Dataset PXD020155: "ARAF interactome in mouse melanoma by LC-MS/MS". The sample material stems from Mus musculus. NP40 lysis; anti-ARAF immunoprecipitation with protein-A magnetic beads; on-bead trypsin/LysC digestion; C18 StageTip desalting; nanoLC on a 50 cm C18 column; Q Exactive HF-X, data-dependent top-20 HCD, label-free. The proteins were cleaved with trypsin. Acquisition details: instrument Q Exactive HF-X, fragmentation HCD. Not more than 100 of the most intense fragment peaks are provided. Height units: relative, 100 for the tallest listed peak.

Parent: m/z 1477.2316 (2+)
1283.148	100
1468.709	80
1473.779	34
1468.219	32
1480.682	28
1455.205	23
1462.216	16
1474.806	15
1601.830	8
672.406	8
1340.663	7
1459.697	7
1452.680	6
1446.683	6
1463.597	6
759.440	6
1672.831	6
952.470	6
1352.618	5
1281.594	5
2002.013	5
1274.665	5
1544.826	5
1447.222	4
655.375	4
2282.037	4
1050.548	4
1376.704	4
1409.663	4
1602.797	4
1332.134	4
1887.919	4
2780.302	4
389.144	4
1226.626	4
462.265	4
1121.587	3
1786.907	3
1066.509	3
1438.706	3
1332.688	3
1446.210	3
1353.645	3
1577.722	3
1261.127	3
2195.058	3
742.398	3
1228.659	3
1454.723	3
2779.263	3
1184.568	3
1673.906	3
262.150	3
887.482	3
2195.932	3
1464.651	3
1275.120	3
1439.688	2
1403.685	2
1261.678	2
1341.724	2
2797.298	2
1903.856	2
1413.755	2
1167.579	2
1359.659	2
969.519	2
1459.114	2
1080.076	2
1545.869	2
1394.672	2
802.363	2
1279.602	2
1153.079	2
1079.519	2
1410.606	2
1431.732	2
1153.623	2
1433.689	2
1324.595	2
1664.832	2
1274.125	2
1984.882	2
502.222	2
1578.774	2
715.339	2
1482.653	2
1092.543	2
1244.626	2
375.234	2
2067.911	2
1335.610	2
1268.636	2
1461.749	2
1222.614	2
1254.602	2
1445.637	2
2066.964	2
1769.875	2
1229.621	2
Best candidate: SWDIFFRNTNAGAPPGTAYQSPLSLSR
How sure: confident
Elemental formula: C133H197N37O40
Theoretical neutral mass: 2952.4519 Da
Precursor mass error: -1.1 ppm
Cleavages seen: 21 of 26
Organism: Mus musculus
Precursor neutral mass: 2952.449 Da
Order not shown by the fragments: F6-R7, P15-T17, P22-L23, S26-R27
Assigned peaks: 262.150 [y(2)], 375.234 [y(3)], 462.265 [y(4)], 672.406 [y(6)], 759.440 [y(7)], 887.482 [y(8)], 1050.548 [y(9)], 1121.587 [y(10)], 1376.704 [y(13)], 1473.779 [y(14)], 1544.826 [y(15)], 1601.830 [y(16)], 1786.907 [y(18)], 1887.919 [y(19)], 2002.013 [y(20)], 1153.079 [y(22)²⁺], 1226.626 [y(23)²⁺], 1283.148 [y(24)²⁺], 1340.663 [y(25)²⁺], 1433.689 [y(26)²⁺], 389.144 [b(3)], 502.222 [b(4)], 952.470 [b(7)], 1066.509 [b(8)], 1167.579 [b(9)], 1281.594 [b(10)], 1352.618 [b(11)], 1409.663 [b(12)], 1480.682 [b(13)], 1577.722 [b(14)], 2066.964 [b(19)], 2195.058 [b(20)], 2282.037 [b(21)], 655.375 [y(6)-NH3], 742.398 [y(7)-NH3], 1261.678 [y(12)-H2O], 1769.875 [y(18)-NH3], 1274.665 [y(24)-NH3²⁺], 1335.610 [b(11)-NH3], 1468.219 [p-H2O²⁺], 1468.709 [p-NH3²⁺]